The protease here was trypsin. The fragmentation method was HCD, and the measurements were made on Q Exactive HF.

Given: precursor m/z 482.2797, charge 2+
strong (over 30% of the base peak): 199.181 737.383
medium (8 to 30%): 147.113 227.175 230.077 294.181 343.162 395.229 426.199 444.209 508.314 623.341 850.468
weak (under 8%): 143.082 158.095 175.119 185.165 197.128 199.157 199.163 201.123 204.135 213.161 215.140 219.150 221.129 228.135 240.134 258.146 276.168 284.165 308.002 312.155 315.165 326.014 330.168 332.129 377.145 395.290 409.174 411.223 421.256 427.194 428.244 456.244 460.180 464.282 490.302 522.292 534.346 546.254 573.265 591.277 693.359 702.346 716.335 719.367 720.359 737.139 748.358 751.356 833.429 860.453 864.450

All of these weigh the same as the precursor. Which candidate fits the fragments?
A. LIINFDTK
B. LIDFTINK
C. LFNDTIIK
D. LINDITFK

Pick D, LINDITFK. A count of matched b and y ions gives 4 for A, 4 for B, 3 for C and 9 for D.

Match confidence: very strong
Peak assignments:
y1: 147.113
internal IT-H2O: 197.128
a2: 199.181
internal IT: 215.140
b2: 227.175
internal IN: 228.135
internal ND: 230.077
y2-H2O: 276.168
y2: 294.181
internal DIT-H2O: 312.155
internal DIT: 330.168
internal IND: 343.162
y3: 395.229
internal NDIT: 444.209
b4: 456.244
y4-H2O: 490.302
y4: 508.314
y5: 623.341
y6-H2O: 719.367
y6-NH3: 720.359
y6: 737.383
y7: 850.468